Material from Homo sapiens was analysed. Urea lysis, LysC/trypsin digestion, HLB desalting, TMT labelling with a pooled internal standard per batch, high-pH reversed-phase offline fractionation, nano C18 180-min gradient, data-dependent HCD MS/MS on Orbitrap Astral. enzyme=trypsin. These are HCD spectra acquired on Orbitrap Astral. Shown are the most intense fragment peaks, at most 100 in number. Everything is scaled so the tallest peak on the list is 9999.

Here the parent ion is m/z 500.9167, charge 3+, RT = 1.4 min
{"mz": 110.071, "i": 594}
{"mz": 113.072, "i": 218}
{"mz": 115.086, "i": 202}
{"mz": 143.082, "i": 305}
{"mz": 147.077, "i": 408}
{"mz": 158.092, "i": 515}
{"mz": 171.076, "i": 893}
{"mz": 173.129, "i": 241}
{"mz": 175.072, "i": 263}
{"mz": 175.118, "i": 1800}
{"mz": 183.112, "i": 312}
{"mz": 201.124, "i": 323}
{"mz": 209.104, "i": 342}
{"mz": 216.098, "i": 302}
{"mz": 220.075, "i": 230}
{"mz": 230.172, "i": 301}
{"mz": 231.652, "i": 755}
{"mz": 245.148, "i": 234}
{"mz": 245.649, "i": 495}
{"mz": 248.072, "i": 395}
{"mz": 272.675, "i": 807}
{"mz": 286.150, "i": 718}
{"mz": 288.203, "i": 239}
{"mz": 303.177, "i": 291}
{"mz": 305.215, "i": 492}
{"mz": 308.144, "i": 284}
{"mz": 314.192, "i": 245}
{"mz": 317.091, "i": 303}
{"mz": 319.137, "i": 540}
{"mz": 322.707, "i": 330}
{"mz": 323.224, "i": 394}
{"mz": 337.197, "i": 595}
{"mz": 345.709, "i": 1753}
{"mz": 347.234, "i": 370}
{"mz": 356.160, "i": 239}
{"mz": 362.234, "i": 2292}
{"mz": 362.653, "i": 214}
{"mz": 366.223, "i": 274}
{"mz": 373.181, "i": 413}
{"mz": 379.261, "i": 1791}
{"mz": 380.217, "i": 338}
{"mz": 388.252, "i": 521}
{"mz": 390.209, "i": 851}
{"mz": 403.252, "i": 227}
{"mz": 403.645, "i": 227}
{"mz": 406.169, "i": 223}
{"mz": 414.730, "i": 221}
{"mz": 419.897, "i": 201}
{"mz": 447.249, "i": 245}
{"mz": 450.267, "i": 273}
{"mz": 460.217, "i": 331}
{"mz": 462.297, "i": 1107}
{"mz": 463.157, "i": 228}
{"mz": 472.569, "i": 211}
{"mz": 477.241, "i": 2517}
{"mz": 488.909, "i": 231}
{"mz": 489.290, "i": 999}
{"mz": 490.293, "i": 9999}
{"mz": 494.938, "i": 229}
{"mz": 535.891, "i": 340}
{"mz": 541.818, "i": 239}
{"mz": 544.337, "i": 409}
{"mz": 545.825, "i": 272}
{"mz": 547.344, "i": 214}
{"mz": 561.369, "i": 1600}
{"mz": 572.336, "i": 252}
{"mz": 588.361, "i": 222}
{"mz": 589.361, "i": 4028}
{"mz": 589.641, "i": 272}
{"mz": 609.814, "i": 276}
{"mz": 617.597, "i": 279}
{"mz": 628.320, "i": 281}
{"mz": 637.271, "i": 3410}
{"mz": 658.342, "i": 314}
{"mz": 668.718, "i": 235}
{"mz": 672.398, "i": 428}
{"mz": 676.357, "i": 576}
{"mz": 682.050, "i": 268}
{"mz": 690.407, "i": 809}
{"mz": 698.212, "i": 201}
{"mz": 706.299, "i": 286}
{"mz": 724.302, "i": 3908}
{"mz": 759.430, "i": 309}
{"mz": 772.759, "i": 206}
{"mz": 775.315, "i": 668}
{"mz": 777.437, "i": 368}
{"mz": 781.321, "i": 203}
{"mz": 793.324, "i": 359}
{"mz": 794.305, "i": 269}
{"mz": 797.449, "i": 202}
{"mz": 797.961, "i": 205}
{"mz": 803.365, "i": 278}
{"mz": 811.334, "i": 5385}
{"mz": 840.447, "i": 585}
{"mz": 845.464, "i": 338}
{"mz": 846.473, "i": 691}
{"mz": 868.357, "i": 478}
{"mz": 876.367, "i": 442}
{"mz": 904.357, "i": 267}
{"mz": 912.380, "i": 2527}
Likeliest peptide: (+304.21)-GQVTSSC(+57.02)SSQR (very high, 99%)
Modifications: a TMTpro tag on the N-terminus and carbamidomethylation on C7
Precursor mass error: -2.7 ppm
Backbone bonds with an ion: 10 of 10
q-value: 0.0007
Protein match: Glucose 1,6-bisphosphate synthase (PGM2L1, Q6PCE3)
Measured neutral mass: 1499.728 Da
Order taken from the database: none
Fragment matches: 147.077 (internal SS-CO), 158.092 (y1-NH3), 173.129 (internal VT-CO), 175.072 (internal SS), 175.118 (y1), 183.112 (internal VT-H2O), 201.124 (internal VT), 216.098 (internal SQ), 286.150 (y2-NH3), 303.177 (y2), 305.215 (cleaved tag), 319.137 (y5++), 362.234 (b1), 362.653 (y6++), 373.181 (y3-NH3), 390.209 (y3), 406.169 (y7++), 460.217 (y4-NH3), 462.297 (a2), 463.157 (internal C(+57.02)SSQ), 477.241 (y4), 490.293 (b2), 561.369 (a3), 572.336 (b3-NH3), 589.361 (b3), 637.271 (y5), 672.398 (b4-H2O), 690.407 (b4), 706.299 (y6-H2O), 724.302 (y6), 759.430 (b5-H2O), 777.437 (b5), 793.324 (y7-H2O), 794.305 (y7-NH3), 811.334 (y7), 912.380 (y8)